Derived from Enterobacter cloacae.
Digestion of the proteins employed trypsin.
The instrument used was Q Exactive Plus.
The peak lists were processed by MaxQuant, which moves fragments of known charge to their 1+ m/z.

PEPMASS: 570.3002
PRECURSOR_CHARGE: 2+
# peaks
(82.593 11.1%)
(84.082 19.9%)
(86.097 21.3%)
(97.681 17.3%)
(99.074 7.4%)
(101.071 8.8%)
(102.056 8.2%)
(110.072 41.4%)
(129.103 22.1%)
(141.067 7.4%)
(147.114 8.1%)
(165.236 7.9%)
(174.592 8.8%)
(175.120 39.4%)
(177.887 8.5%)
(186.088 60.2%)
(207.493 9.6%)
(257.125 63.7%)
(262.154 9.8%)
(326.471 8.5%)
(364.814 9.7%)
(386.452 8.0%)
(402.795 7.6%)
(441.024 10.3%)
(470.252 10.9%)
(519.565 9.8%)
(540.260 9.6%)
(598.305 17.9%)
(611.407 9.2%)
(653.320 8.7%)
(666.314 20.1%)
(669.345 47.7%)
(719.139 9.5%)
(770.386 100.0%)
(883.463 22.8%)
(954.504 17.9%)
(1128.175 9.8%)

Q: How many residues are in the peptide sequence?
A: Residue count: 11.

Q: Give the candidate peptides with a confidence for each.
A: ANALTAQAHSR, secure, 99%

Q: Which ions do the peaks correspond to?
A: y1 = 175.120, y2 = 262.154, y4 = 470.252, y5 = 598.305, y6 = 669.345, y7 = 770.386, y8 = 883.463, y9 = 954.504, b2 = 186.088, b3 = 257.125, b7-NH3 = 653.320, immonium L/I = 86.097, immonium Q = 101.071, immonium H = 110.072

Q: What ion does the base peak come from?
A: m/z 770.386 is labelled y7, which refers to the last 7 residues (TAQAHSR), charge 1+.

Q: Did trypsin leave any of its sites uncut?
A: No missed sites.

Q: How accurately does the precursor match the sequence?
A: With a calculated m/z of 570.2994, the error comes to +1.3 ppm.